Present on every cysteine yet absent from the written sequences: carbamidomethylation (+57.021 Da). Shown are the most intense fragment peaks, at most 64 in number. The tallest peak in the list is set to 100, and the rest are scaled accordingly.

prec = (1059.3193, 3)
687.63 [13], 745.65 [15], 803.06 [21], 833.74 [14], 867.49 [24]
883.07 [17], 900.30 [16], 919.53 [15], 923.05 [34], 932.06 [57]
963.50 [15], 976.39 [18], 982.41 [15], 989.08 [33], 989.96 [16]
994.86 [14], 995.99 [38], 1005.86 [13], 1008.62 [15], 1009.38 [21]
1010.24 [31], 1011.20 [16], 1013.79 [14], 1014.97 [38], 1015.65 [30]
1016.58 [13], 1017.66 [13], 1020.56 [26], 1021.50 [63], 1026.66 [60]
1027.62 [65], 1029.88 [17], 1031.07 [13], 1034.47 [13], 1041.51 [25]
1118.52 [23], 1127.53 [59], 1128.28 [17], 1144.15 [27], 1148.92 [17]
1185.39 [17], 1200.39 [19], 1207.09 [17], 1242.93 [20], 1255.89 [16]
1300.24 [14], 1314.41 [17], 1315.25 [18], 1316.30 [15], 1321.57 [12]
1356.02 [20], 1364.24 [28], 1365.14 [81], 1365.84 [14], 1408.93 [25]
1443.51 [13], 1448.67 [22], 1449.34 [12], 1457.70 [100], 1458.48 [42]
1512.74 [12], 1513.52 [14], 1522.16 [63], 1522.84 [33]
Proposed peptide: AIHS(+79.97)S(+79.97)DEDEDDDDEEDFEDDDEWED 0.99
Elemental formula: C120H160N28O70P2 | Precursor error: +2.0 ppm | Share of listed intensity explained: 34% | Bond coverage: 9 of 24 | Organism: Mus musculus | Observed mass: 3174.936 Da | Residues whose order the peaks leave open: A1-D8, D12-E15, F17-E18, D19-E22
Assigned peaks: 923.05 -> y7+ | 1314.41 -> y10+ | 1014.97 -> b8+ | 1144.15 -> b9+ | 687.63 -> b11++ | 932.06 -> b15++ | 989.08 -> b16++ | 1127.53 -> b18++ | 1364.24 -> b22++ | 1457.70 -> b23++ | 1522.16 -> b24++ | 1013.79 -> b17-H3PO4++ | 1315.25 -> b22-H3PO4++ | 1026.66 -> parent-H3PO4+++

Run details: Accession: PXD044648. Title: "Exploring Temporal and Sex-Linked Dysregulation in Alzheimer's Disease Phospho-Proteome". The sample originates from Mus musculus. Conditions of this sample: material: hippocampus; time: 9 months of age; extract: TiO2-enriched phosphopeptides. Digested with trypsin. Acquisition details: instrument LTQ Orbitrap Elite, fragmentation CID. Low-resolution MS/MS; allow 0.5 m/z on fragment masses.